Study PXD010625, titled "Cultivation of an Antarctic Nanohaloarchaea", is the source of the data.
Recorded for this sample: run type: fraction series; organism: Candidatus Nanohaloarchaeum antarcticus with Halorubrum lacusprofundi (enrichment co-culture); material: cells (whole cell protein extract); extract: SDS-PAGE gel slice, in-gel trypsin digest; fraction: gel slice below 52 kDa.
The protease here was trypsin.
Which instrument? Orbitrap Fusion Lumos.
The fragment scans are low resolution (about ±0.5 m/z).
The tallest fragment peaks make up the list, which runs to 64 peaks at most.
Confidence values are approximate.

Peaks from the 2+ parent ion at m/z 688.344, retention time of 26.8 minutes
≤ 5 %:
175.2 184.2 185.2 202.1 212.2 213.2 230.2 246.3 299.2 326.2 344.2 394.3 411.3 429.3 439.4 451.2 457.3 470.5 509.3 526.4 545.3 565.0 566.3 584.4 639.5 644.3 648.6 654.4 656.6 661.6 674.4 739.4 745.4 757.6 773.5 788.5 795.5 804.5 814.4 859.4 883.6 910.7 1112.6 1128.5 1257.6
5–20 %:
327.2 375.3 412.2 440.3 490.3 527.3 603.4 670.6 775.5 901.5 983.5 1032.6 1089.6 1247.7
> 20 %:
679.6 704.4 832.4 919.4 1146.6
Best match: QTGGLSGATLDEAR
Match probability: 99%
Modified residues: none
Monoisotopic mass: 1374.6739 Da
Backbone bonds with an ion: 13 of 13
Precursor neutral mass: 1374.673 Da
Stretches of unproven order: none
Marked peaks: y1 = 175.2; y2 = 246.3; y3 = 375.3; y4 = 490.3; y5 = 603.4; y6 = 704.4; y7 = 775.5; y8 = 832.4; y9 = 919.4; y10 = 1032.6; y11 = 1089.6; y12 = 1146.6; y13 = 1247.7; b2 = 230.2; b4 = 344.2; b5 = 457.3; b9 = 773.5; y8-H2O = 814.4; y9-H2O = 901.5; y12-H2O = 1128.5; b2-H2O = 212.2; b4-H2O = 326.2; b4-NH3 = 327.2; b5-H2O = 439.4; b5-NH3 = 440.3; b6-H2O = 526.4; b6-NH3 = 527.3; b7-NH3 = 584.4; b8-H2O = 654.4; b11-H2O = 983.5; b12-H2O = 1112.6; a2 = 202.1; a5 = 429.3; precursor-H2O(2+) = 679.6